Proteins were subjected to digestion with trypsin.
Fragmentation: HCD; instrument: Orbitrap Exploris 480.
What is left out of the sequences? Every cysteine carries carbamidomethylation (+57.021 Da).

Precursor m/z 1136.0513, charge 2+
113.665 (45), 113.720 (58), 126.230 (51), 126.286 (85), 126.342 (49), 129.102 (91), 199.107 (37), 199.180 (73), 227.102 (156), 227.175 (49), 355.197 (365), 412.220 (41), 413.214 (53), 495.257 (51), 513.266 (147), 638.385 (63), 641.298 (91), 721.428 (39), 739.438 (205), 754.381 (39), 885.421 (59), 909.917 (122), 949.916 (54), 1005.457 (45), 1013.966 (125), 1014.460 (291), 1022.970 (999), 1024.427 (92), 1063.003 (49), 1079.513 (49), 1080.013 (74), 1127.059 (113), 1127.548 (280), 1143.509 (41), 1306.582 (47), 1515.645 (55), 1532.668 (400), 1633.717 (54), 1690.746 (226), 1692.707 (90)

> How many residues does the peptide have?
Peptide length = 19 residues.

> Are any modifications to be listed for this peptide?
No.

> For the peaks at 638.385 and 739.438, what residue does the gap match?
The interval measures 101.053 and matches threonine (T), residue mass 101.048.

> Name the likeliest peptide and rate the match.
LLPEKGTPEYEEMINNHEK, probability 0.99

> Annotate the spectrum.
ion	m/z
y1-H2O+	129.102
TP internal	199.107
a2+	199.180
PE internal	227.102
b2+	227.175
PEK internal	355.197
PEKG internal	412.220
y3+	413.214
PEKGT internal	513.266
b6+	638.385
y5+	641.298
b7-H2O+	721.428
b7+	739.438
y6+	754.381
y7+	885.421
y15++	909.917
y17-H2O++	1013.966
y8+	1014.460
y17++	1022.970
b18++	1063.003
y18++	1079.513
y18++ iso1	1080.013
parent-H2O++	1127.059
parent-NH3++	1127.548
y9+	1143.509
y10+	1306.582
y12-NH3+	1515.645
y12+	1532.668
y13+	1633.717
y14+	1690.746

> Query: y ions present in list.
y3, y5, y6, y7, y8, y9, y10, y12, y13, y14, y15, y17 and y18.

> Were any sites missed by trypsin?
Missed cleavage count: 1; located after K5.

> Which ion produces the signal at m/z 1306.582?
At m/z 1306.582 the ion is y10+, which denotes the last 10 residues (YEEMINNHEK), charge 1+.